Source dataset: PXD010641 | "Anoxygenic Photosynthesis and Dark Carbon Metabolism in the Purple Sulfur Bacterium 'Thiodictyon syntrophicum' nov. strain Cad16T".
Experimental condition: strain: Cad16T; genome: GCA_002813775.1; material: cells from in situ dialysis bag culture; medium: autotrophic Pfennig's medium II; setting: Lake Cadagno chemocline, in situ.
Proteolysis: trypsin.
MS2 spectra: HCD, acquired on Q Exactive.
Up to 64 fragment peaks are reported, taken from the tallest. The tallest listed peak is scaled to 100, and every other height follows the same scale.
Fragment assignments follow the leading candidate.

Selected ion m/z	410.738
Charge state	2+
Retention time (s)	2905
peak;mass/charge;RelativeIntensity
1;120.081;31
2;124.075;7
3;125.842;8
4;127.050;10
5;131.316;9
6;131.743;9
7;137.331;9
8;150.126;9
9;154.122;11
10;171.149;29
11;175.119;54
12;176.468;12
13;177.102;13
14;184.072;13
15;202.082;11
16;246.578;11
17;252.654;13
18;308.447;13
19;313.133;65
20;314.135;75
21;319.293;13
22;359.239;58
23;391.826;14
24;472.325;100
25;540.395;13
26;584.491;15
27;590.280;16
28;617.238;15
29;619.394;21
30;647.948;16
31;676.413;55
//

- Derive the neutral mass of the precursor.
  Applying (m/z − 1.00728) × 2 yields 819.461 Da.

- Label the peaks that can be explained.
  [(175.119, "y1 +R"), (359.239, "y3 +AL"), (472.325, "y4 +L"), (619.394, "y5 +F"), (676.413, "y6 +G"), (202.082, "b3 +GSG"), (127.050, "b2-H2O"), (184.072, "b3-H2O"), (120.081, "immonium F")]

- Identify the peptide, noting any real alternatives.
  GSGFLALR
Estimated probability: 0.99